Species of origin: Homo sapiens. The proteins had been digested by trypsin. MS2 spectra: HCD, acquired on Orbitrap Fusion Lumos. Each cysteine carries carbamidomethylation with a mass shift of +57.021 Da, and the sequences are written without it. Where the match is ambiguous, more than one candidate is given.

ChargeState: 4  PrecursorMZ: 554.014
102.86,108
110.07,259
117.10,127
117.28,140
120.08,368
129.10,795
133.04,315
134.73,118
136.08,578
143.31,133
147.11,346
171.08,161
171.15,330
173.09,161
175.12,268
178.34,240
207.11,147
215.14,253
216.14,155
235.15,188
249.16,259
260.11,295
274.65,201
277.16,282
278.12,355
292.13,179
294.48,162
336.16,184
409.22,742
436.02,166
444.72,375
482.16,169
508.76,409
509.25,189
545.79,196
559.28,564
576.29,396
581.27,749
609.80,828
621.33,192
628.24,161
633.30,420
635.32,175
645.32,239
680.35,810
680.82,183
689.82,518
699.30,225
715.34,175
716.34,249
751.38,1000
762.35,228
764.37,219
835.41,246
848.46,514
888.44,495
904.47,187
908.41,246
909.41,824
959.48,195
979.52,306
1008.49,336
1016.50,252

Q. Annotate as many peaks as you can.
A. y7 751.38, y12^2 609.80, y6 680.35, y5 581.27, y3 409.22, y11^2 559.28, y13^2 689.82, y8 888.44, y10^2 508.76, b6 576.29, y8^2 444.72, F immonium 120.08, C(cam) immonium 133.04, y1 175.12, H immonium 110.07, y10 1016.50, b9 835.41, b7-H2O 645.32, b8 764.37, y9 959.48, internal TA 173.09

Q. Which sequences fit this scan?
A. GPNHAVSTACTTGAHAVGDSFR - secure, 99%

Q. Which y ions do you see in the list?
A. y1, y3, y5, y6, y7, y8, y9, y10, y11, y12 and y13.

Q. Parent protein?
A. 3-oxoacyl-[acyl-carrier-protein] synthase, mitochondrial (OXSM, Q9NWU1), residues 200 to 221.

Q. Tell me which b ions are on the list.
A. b6, b8 and b9.

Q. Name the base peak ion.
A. The peak at m/z 751.38 comes from y7, that is, the last 7 residues (AVGDSFR), charge 1+.